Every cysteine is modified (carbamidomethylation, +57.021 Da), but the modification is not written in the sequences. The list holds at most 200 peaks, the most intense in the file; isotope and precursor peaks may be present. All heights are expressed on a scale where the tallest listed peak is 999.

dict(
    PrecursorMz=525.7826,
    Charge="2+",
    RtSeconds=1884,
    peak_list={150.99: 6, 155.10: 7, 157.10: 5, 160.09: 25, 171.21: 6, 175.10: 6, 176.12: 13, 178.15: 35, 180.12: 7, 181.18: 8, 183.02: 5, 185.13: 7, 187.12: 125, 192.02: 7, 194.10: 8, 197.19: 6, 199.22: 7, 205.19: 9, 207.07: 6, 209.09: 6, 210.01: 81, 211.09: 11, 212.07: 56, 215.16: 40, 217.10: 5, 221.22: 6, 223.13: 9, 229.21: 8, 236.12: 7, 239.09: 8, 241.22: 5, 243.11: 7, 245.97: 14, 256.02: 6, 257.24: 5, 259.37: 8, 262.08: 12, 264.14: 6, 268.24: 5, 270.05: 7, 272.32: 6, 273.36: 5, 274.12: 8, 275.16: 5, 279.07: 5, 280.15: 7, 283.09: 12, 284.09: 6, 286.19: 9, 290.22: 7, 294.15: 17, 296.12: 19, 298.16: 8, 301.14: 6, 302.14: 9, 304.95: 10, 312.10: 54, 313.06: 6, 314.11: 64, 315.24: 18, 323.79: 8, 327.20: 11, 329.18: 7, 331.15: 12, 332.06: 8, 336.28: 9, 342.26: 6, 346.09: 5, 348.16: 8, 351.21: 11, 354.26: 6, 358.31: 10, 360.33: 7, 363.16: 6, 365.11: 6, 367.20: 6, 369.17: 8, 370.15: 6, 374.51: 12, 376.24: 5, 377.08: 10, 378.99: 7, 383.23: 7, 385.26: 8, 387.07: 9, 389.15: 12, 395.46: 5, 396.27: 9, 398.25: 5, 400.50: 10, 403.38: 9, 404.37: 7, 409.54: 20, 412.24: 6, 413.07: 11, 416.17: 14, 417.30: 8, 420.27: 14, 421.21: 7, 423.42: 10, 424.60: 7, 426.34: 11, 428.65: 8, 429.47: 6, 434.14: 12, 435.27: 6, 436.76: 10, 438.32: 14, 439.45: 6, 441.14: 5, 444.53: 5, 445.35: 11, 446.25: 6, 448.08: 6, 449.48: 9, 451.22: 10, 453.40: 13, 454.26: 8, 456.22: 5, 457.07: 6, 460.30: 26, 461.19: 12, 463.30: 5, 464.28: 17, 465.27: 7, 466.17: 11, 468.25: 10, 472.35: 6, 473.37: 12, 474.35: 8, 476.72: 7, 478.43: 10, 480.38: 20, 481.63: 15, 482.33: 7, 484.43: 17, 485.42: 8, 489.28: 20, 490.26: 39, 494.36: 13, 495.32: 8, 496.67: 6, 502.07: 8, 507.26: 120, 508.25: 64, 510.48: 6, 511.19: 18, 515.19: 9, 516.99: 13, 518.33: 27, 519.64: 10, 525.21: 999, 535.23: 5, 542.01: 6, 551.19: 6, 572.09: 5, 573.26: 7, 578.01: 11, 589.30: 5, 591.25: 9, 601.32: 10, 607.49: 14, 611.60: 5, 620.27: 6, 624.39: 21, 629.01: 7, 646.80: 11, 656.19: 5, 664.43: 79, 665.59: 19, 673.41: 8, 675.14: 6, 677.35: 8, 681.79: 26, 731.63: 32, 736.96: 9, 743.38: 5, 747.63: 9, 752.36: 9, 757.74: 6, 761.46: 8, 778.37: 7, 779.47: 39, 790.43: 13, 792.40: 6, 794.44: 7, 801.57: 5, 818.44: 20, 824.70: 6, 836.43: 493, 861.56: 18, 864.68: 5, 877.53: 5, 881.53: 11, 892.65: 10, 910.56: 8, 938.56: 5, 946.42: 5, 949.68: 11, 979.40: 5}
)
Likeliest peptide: TLGDGFTIAR
Certainty: very high, 99%
Close rivals: none
Error: +0.1 ppm
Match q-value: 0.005
Order taken from the database: T1-L2, G5-F6, T7-R10
Interpreted peaks:
* 836.43 = y8+
* 187.12 = a2+
* 664.43 = y6+
* 215.16 = b2+
* 779.47 = y7+
* 460.30 = y4+
* 818.44 = y8-H2O+
* 665.59 = y6+ 13C

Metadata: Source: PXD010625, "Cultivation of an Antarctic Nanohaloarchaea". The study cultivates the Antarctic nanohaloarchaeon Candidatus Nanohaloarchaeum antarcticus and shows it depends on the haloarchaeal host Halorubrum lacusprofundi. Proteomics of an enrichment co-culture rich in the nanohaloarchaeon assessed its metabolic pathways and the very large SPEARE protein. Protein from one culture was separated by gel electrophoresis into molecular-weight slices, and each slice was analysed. Experimental condition: run type: fraction series; organism: Candidatus Nanohaloarchaeum antarcticus with Halorubrum lacusprofundi (enrichment co-culture); material: cells (whole cell protein extract); extract: SDS-PAGE gel slice, in-gel trypsin digest; fraction: gel slice above 315 kDa. The proteins had been digested by trypsin. Data were collected on Orbitrap Fusion Lumos. Low-resolution MS/MS; allow 0.5 m/z on fragment masses.